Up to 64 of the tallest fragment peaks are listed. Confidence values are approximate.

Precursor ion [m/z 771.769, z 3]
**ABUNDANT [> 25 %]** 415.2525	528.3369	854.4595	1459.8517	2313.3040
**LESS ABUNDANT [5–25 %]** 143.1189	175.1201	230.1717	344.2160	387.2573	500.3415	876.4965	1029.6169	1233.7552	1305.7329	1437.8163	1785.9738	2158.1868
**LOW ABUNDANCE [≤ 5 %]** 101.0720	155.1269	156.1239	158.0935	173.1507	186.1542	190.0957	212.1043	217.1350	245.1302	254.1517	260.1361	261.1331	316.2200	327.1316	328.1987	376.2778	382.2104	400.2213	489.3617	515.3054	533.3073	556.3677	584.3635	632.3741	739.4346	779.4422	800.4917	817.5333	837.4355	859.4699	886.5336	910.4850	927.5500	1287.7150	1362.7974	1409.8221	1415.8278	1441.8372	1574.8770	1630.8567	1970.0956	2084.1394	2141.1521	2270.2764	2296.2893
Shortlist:
* [TMT6plex]-NAIPNDPEK[TMT6plex]PFVTSGIR	99%
Mods: a TMT 6/10/11-plex tag on the N-terminus and a TMT 6/10/11-plex tag on K9
Elemental formula: C98[13C]8H171N25[15N]2O30
Monoisotopic mass: 2312.2894 Da
Bonds covered: 12 of 16
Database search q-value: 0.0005
Protein match: Serine hydroxymethyltransferase (glyA, Q0K7W0)
Organism: Cupriavidus necator
Observed mass: 2312.285 Da
Order not shown by the fragments: P4-N5, T13-I16
Fragment matches: {"175.1201": "y1", "533.3073": "y5", "632.3741": "y6", "779.4422": "y7", "876.4965": "y8", "1233.7552": "y9", "1362.7974": "y10", "1459.8517": "y11", "1574.8770": "y12", "1785.9738": "y14", "1970.0956": "y16", "344.2160": "b1", "415.2525": "b2", "528.3369": "b3", "739.4346": "b5", "854.4595": "b6", "1437.8163": "b9", "158.0935": "y1-NH3", "328.1987": "y3-NH3", "859.4699": "y8-NH3", "1441.8372": "y11-H2O", "837.4355": "b6-NH3", "316.2200": "a1", "387.2573": "a2", "500.3415": "a3", "1409.8221": "a9", "2313.3040": "prec", "212.1043": "internal-PN", "217.1350": "internal-PF-CO", "245.1302": "internal-PF", "327.1316": "internal-PND", "584.3635": "internal-PEK[TMT6plex]", "910.4850": "internal-PNDPEK[TMT6plex]", "927.5500": "internal-PEK[TMT6plex]PFV", "230.1717": "whole tag"}

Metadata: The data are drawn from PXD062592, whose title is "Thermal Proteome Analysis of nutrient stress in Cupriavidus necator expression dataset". organism=Cupriavidus necator H16. Sample details: strain: H16; material: cells. Proteins were digested with trypsin. MS used: Q Exactive. Fragments with a clear isotope pattern were recalculated as singly charged ions.